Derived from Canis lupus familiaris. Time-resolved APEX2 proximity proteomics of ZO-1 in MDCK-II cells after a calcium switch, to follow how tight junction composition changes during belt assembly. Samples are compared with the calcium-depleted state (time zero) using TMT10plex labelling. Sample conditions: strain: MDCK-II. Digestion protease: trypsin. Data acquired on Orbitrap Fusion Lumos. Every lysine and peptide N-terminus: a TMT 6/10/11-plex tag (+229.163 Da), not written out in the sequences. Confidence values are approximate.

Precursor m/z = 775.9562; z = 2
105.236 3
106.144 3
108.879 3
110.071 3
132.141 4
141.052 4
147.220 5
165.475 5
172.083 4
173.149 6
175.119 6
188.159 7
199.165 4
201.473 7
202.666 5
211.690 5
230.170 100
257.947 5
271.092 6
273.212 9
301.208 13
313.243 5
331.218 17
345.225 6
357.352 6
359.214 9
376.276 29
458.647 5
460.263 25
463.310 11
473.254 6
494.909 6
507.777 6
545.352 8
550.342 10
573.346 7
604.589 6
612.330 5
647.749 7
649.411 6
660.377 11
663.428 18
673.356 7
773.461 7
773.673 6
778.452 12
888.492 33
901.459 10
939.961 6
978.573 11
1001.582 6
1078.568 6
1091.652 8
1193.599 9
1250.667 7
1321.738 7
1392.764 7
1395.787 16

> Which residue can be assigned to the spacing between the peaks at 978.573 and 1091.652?
Observed 113.079, residue mass 113.084, matched to leucine or isoleucine (L/I).

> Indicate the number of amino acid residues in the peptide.
It has 10 residues.

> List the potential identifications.
TEISIDISSK
Confidence: 99%

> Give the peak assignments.
230.170: tag ion
331.218: b1
376.276: y1
460.263: b2
463.310: y2
545.352: a3
550.342: y3
573.346: b3
660.377: b4
663.428: y4
773.461: b5
778.452: y5
888.492: b6
978.573: y7
1001.582: b7
1091.652: y8

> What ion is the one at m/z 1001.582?
The annotation at m/z 1001.582 is b7, which stands for the first 7 residues (TEISIDI), charge 1+.

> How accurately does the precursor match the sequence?
The calculated m/z is 775.9557, so the error is +0.6 ppm.

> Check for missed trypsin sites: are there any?
The peptide contains none.